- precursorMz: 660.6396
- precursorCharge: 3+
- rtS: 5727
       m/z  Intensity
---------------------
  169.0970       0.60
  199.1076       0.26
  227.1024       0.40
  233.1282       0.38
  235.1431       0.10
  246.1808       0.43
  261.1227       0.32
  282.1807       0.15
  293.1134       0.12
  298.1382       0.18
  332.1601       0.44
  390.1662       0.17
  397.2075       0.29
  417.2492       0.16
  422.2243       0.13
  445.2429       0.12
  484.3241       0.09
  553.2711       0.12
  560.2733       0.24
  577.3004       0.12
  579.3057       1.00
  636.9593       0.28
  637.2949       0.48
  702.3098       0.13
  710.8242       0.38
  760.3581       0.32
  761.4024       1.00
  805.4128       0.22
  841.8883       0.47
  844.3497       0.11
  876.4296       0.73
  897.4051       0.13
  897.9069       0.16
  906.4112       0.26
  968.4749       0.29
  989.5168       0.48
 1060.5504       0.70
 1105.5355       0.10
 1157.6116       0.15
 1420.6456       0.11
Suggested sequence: APEYVGEEHYEVAMEVK [99%]
Calculated monoisotopic mass: 1978.8982 Da
Mass error: -0.6 ppm
Matched intensity: 42%
Backbone bonds with an ion: 10 of 16
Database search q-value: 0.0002
Protein: ATP synthase subunit beta (atpD, O67828)
Location: 360-376
Protein's organism: Aquifex aeolicus
Cleavage: one end was not made by the enzyme
Stretches of unproven order: G6-E8, E11-V12, A13-E15, V16-K17
Labelled peaks: 246.1808 y2, 577.3004 y5, 805.4128 y7, 968.4749 y8, 1105.5355 y9, 553.2711 y9++, 1420.6456 y12, 710.8242 y12++, 760.3581 y13++, 841.8883 y14++, 906.4112 y15++, 636.9593 y16+++, 169.0970 b2, 298.1382 b3, 560.2733 b5, 702.3098 b12++, 897.4051 y15-H2O++, 390.1662 int. PEY, 637.2949 y16+++ M+1, 897.9069 y15-H2O++ M+1

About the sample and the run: The sample derives from Aquifex aeolicus. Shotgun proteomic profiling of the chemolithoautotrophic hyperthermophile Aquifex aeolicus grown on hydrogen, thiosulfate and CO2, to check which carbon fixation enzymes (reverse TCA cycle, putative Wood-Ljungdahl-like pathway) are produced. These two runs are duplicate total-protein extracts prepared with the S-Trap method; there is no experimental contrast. Sample conditions: strain: VF5; material: cells; medium: SME mineral medium with thiosulfate under H2/CO2; time: late exponential phase; extract: total protein extract (5% SDS), S-Trap digestion. Proteins were cut into peptides with trypsin. The instrument was Q Exactive, and the fragmentation method was HCD.